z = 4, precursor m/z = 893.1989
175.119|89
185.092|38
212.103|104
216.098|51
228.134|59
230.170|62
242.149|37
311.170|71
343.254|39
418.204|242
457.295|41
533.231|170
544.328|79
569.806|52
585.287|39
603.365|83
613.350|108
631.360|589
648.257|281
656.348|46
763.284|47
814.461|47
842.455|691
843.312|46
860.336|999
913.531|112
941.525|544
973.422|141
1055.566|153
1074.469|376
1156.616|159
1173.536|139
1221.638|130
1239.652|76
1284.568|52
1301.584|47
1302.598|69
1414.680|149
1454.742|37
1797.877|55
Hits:
1. [TMT6plex]-INSSPNVNTTASGVEDLNIIQVTIPDDDNER (99%)
Error: -0.9 ppm
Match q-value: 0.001
Measured neutral mass: 3568.766 Da
Residues the ladder does not order: P5-N6, T10-I19, N29-E30
Assignments:
| m/z | ion |
|---|---|
| 175.12 | y1 +R |
| 418.20 | y3 +NE |
| 533.23 | y4 +D |
| 648.26 | y5 +D |
| 763.28 | y6 +D |
| 860.34 | y7 +P |
| 973.42 | y8 +I |
| 1074.47 | y9 +T |
| 1173.54 | y10 +V |
| 1301.58 | y11 +Q |
| 1414.68 | y12 +I |
| 343.25 | b1 +[TMT6plex]-I |
| 457.30 | b2 +N |
| 544.33 | b3 +S |
| 631.36 | b4 +S |
| 842.46 | b6 +PN |
| 941.53 | b7 +V |
| 1055.57 | b8 +N |
| 1156.62 | b9 +T |
| 843.31 | y7-NH3 |
| 1284.57 | y11-NH3 |
| 613.35 | b4-H2O |
| 1239.65 | b10-H2O |
| 1454.74 | b13-H2O |
| 1797.88 | b16-H2O |
| 603.37 | a4 |
| 814.46 | a6 |
| 913.53 | a7 |
| 185.09 | int(SP) |
| 212.10 | int(PN) |
| 216.10 | int(NT) |
| 228.13 | int(LN) |
| 242.15 | int(IQ) |
| 311.17 | int(PNV) |
| 230.17 | intact tag |
| 1302.60 | y11+i |

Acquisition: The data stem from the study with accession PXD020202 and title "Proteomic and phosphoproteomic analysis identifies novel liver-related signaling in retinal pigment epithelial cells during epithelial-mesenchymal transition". The biological material was derived from Homo sapiens. Sample conditions: strain: hiPSC-derived retinal pigment epithelium (from IMR-90 fibroblast iPSCs); material: cells. The protease used was trypsin. The instrument used was Q Exactive. Fragments with a clear isotope pattern were recalculated as singly charged ions.